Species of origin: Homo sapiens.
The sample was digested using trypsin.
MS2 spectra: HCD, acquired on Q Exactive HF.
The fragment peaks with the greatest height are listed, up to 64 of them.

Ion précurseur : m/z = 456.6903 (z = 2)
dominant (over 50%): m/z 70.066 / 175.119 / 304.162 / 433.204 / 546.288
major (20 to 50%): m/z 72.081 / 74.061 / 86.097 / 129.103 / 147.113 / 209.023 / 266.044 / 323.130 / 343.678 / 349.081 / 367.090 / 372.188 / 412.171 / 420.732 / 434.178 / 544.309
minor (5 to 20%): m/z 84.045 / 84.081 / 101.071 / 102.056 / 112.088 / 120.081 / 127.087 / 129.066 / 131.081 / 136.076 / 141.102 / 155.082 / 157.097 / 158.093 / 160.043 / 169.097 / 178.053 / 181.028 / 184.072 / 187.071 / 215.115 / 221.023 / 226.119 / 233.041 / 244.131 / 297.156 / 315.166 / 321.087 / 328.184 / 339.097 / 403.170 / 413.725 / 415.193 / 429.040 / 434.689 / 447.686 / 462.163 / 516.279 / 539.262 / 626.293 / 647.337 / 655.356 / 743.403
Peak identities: 175.119 -> y1, 304.162 -> y2, 433.204 -> y3, 546.288 -> y4, 647.337 -> y5, 209.023 -> b2, 266.044 -> b3, 367.090 -> b4, 158.093 -> y1-17, 415.193 -> y3-18, 315.166 -> y5-18^2, 343.678 -> y6-18^2, 372.188 -> y7-18^2, 349.081 -> b4-18, 462.163 -> b5-18, 181.028 -> a2, 339.097 -> a4, 447.686 -> parent-18^2, 74.061 -> imm T, 84.045 -> imm E-18, 86.097 -> imm L/I, 102.056 -> imm E, 112.088 -> imm R-17
Candidate: C[+47.9847]GGTLEER (confidence 85%)
Formula: C33H57N11O17S; Matched intensity: 52%; Source protein: Splicing factor 3A subunit 3 (SF3A3, Q12874); Position in protein: 274-281; Residues whose order the peaks leave open: C1-G2